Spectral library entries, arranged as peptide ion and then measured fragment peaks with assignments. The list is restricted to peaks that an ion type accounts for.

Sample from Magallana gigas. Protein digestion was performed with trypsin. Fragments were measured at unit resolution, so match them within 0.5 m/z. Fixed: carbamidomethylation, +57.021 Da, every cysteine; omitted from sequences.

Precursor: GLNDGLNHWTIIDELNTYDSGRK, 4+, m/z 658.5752
	649.65|14.8 [y11^2+]
	706.08|9.3 [y12^2+]
	744.87|9.4 [y19^3+]
	762.51|7.9 [y13^2+]
	813.09|3.0 [y14^2+]
	821.47|100.0 [b8]
	822.58|1.2 [b8 M+1]
How sure: confident

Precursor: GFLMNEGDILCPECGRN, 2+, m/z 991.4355
	506.27|4.8 [y4]
	546.29|3.9 [b5-NH3]
	675.28|6.5 [b6-NH3]
	715.33|8.9 [y6-NH3]
	732.33|100.0 [y6]
	733.31|15.0 [y6 M+1]
	864.39|4.4 [b8]
	875.34|5.5 [y7-NH3]
	889.39|6.1 [y15^2+]
	892.34|58.4 [y7]
	893.34|14.7 [y7 M+1]
	925.48|15.9 [b16^2+]
	959.43|4.4 [b9-H2O]
	960.38|11.8 [b9-NH3]
	961.28|5.1 [b9-NH3 M+1]
	977.50|13.0 [b9]
	978.58|5.3 [b9 M+1]
	1005.44|26.1 [y8]
	1006.40|9.9 [y8 M+1]
	1072.48|6.1 [b10-H2O]
	1073.48|15.0 [b10-NH3]
	1074.43|5.1 [b10-NH3 M+1]
	1090.50|18.8 [b10]
	1091.51|6.8 [b10 M+1]
	1118.47|8.7 [y9]
	1119.27|4.8 [y9 M+1]
	1232.47|7.2 [b11-H2O]
	1233.50|24.4 [y10]
	1234.46|8.2 [y10 M+1]
	1250.50|36.2 [b11]
	1251.49|15.6 [b11 M+1]
	1290.48|13.6 [y11]
	1291.54|4.7 [y11 M+1]
	1533.69|6.4 [y13]
How sure: confident

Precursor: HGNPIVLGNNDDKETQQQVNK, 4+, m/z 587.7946
	260.29|13.6 [b5^2+]
	309.66|25.8 [b6^2+]
	366.41|20.3 [b7^2+]
	394.89|8.8 [b8^2+]
	406.22|5.4 [b4]
	508.88|3.2 [b10^2+]
	519.24|20.1 [b5]
	520.34|7.1 [b5 M+1]
	577.93|50.1 [y15^3+]
	610.85|26.7 [y16^3+]
	616.46|3.6 [y5]
	618.35|32.0 [b6]
	619.34|10.4 [b6 M+1]
	696.96|13.4 [b19^3+]
	723.98|4.1 [y12^2+]
	731.44|3.4 [b7]
	744.49|3.0 [y6]
	781.07|28.1 [y13^2+]
	809.58|100.0 [y14^2+]
	866.12|51.9 [y15^2+]
	866.87|8.3 [b16^2+]
	915.68|68.3 [y16^2+]
How sure: confident

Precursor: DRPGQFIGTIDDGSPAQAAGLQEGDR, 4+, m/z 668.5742
	347.24|19.8 [y3]
	476.27|39.4 [y4]
	537.26|18.2 [b5-NH3]
	543.35|65.8 [b10^2+]
	600.84|26.7 [b11^2+]
	650.27|17.2 [y13^2+]
	717.37|22.8 [y6]
	730.49|19.7 [b14^2+]
	736.68|22.9 [y15^2+]
	774.37|93.2 [y7]
	794.10|100.0 [y16^2+]
	814.58|30.2 [b16^2+ or b7]
	845.55|62.9 [y8]
	846.42|17.6 [y8 M+1]
	878.61|21.2 [b17^2+]
	914.12|48.9 [b18^2+]
	929.61|16.2 [y19^2+]
	949.66|23.6 [b19^2+]
	978.20|66.8 [b20^2+]
	1034.76|18.0 [b21^2+]
How sure: confident

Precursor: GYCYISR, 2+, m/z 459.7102
	136.16|5.7 [Imm-Y]
	175.11|6.8 [y1]
	193.11|29.0 [a2]
	221.09|20.7 [b2]
	262.24|19.8 [y2]
	349.84|91.6 [y5^2+]
	375.28|26.1 [y3]
	381.13|59.4 [b3]
	382.25|7.8 [b3 M+1]
	431.47|8.8 [y6^2+]
	450.92|100.0 [p-H2O^2+]
	538.27|86.0 [y4]
	539.28|18.2 [y4 M+1]
	544.15|10.1 [b4]
	657.31|18.1 [b5]
	698.38|99.6 [y5]
	699.39|21.5 [y5 M+1]
	744.40|8.6 [b6]
How sure: confident